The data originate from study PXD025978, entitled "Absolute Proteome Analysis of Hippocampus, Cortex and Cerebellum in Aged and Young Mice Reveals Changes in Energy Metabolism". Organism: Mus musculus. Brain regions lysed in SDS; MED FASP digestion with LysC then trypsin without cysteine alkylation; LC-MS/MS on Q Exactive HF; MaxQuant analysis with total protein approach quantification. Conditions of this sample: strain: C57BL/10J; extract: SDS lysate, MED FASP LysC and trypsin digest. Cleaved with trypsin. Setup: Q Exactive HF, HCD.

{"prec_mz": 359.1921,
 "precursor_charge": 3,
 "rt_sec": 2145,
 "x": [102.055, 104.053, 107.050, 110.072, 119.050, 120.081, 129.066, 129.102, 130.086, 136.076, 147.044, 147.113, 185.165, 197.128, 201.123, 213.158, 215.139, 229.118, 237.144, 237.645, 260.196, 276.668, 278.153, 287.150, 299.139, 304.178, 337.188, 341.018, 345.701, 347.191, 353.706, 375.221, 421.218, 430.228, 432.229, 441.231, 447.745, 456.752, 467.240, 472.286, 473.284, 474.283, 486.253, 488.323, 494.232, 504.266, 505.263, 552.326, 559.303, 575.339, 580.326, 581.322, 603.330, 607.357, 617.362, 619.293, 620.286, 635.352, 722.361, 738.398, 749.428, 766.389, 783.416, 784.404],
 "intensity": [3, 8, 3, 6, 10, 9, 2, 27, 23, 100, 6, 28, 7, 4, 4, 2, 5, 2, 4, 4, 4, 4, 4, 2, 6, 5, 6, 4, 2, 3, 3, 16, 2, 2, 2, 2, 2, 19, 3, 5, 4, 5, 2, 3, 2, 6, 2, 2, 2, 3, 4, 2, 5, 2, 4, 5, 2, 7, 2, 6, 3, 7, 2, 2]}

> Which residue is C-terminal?
K, lysine.

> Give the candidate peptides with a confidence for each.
{"YYTRITMK": "probable, 95%"}

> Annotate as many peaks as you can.
104.05 (immonium M) | 129.10 (y1-18) | 130.09 (y1-17) | 136.08 (immonium Y) | 147.11 (y1) | 197.13 (int IT-18) | 215.14 (int IT) | 278.15 (y2) | 299.14 (a2) | 375.22 (y6^2) | 421.22 (int YTR) | 447.75 (y7-18^2) | 456.75 (y7^2) | 472.29 (int TRIT) | 749.43 (y6)

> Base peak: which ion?
m/z 136.076 is assigned as immonium Y, that is, the immonium ion of tyrosine.